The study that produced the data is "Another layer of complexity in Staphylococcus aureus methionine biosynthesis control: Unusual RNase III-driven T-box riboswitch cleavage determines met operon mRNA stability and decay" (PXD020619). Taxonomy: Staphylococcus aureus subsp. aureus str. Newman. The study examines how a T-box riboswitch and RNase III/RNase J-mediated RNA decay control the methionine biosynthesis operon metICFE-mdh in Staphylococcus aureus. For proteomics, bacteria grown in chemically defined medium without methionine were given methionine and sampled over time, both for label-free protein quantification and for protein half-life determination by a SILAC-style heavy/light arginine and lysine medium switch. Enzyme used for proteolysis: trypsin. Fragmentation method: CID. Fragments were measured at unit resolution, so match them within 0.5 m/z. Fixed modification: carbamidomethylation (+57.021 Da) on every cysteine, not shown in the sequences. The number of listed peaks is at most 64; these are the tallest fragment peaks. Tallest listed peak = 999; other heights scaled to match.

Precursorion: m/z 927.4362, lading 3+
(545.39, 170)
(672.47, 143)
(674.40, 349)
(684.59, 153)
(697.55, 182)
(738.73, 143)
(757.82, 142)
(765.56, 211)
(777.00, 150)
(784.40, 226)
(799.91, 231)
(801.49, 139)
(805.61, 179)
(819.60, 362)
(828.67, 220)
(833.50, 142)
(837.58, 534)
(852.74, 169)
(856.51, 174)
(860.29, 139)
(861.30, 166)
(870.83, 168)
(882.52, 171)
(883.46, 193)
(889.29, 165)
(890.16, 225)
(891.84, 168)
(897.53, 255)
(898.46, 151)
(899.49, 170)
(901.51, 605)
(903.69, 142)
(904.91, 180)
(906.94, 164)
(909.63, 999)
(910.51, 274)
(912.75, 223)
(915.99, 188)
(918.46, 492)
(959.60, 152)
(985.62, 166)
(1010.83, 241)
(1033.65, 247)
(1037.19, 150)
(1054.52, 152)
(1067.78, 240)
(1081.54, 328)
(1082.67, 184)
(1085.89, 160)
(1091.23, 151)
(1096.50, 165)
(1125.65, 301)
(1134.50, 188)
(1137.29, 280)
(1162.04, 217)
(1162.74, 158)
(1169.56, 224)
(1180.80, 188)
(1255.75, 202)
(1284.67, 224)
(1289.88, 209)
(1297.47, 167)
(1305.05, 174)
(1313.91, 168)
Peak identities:
  545.39 y4+
  674.40 y5+ +E
  837.58 y6+ +Y
  828.67 y13++
  784.40 b8+
  897.53 b9+ +I
  1125.65 b11+ +DL
  799.91 b15++
  1313.91 b23++
  898.46 b9+ 13C
Ranked matches:
1) ALGIDINSIDLETENDETYENFEK[+8.0142] [low, 55%]
2) another sequence or form [low, 45%]